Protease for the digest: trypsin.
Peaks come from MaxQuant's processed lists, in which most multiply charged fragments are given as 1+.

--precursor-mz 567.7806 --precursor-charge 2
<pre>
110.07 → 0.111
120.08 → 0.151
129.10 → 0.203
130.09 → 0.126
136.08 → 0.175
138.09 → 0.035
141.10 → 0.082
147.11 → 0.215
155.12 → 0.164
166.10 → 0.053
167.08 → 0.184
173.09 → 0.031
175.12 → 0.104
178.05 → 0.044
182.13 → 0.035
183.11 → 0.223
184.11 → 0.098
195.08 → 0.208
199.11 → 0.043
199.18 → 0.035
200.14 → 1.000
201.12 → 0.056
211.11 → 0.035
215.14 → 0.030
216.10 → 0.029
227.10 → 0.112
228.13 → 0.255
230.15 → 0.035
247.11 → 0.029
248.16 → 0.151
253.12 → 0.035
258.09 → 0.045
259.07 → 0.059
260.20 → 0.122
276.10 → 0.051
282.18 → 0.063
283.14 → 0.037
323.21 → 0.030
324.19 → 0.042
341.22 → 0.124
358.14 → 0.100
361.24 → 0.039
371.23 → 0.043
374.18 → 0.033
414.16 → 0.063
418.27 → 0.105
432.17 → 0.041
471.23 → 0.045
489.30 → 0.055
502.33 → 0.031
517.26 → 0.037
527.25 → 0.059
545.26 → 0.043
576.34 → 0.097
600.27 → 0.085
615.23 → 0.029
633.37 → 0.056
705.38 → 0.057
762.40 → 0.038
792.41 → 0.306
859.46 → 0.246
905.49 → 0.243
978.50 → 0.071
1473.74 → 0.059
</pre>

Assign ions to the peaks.
- y(1)-H2O, 129.10
- y(1)-NH3, 130.09
- y(1), 147.11
- b(2)-H2O, 258.09
- b(2)-NH3, 259.07
- y(2), 260.20
- b(2), 276.10
- y(3)-H2O, 371.23
- y(4), 502.33
- b(5)-H2O, 615.23
- y(5), 633.37
- y(6), 762.40
- y(7), 859.46

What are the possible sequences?
QM(+15.99)PEMLELK
Conf.: 99%

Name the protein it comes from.
Cohesin subunit SA-1 isoform X1 (LOC118272434, A0A2H1W7V1, Spodoptera frugiperda), residues 1011 to 1019.

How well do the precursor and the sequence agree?
Compared with the calculated m/z (567.7803), the error amounts to +0.5 ppm.

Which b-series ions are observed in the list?
b2.

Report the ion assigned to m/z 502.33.
It is y(4) at m/z 502.33: the last 4 residues (LELK), charge 1+.